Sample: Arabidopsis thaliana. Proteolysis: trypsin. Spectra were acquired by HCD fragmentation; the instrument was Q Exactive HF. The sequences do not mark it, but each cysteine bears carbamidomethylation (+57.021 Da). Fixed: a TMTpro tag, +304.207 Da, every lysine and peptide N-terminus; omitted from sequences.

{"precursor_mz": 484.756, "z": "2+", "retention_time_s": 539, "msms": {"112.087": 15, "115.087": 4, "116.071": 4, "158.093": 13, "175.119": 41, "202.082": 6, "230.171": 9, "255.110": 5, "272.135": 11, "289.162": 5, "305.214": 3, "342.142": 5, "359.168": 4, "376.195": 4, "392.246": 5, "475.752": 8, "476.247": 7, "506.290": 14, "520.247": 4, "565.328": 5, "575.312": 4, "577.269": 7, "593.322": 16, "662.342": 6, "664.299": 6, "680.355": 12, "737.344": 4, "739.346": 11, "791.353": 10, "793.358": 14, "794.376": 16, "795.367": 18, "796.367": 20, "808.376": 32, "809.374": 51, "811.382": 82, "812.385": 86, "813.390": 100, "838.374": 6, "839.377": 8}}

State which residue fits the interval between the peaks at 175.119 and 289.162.
The observed gap, 114.043, agrees with the residue mass of asparagine (N), 114.043.

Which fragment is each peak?
112.087 [Imm-R-NH3] | 158.093 [y1-NH3] | 175.119 [y1] | 202.082 [int GGS] | 272.135 [y2-NH3] | 289.162 [y2] | 305.214 [cleaved tag] | 359.168 [y3-NH3] | 376.195 [y3] | 392.246 [b1] | 475.752 [precursor-H2O^2] | 476.247 [precursor-NH3^2] | 506.290 [b3] | 520.247 [y5] | 565.328 [a4] | 575.312 [b4-H2O] | 577.269 [y6] | 593.322 [b4] | 662.342 [b5-H2O] | 680.355 [b5]

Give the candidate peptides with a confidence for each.
SGGSSNR (99%)

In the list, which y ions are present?
y1, y2, y3, y5 and y6.

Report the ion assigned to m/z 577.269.
Peak at m/z 577.269, assigned y6: the last 6 residues (GGSSNR), charge 1+.

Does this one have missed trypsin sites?
None.

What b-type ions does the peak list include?
b1, b3, b4 and b5.